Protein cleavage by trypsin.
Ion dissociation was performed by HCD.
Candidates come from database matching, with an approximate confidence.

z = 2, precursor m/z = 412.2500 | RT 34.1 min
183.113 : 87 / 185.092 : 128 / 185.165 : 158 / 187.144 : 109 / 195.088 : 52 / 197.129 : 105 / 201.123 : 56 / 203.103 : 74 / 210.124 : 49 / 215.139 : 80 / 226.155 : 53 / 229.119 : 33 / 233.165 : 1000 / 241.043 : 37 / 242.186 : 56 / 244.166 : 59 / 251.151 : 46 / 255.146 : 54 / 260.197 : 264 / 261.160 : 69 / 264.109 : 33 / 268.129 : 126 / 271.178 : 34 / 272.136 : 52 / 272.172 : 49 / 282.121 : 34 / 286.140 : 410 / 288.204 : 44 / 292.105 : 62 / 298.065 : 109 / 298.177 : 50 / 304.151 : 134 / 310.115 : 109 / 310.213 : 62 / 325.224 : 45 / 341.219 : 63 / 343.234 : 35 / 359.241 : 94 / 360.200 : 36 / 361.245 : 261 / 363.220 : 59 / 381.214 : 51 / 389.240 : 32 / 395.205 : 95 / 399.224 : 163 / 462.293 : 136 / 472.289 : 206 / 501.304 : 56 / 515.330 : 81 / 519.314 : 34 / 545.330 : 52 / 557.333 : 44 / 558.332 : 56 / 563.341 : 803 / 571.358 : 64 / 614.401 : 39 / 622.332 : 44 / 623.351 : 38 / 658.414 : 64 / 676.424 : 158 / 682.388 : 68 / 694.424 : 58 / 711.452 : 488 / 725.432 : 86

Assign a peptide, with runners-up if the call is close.
* FITTTLK - 99%

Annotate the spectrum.
- 233.165: a2
- 242.186: y2-H2O
- 260.197: y2
- 261.160: b2
- 286.140: internal TTT-H2O
- 304.151: internal TTT
- 343.234: y3-H2O
- 361.245: y3
- 462.293: y4
- 545.330: y5-H2O
- 563.341: y5
- 658.414: y6-H2O
- 676.424: y6

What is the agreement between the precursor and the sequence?
m/z calculated: 412.2498. Resulting error: +0.4 ppm.

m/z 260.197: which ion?
The peak at m/z 260.197 belongs to y2, i.e. the last 2 residues (LK), charge 1+.

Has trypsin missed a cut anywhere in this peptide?
There are none.

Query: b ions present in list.
b2.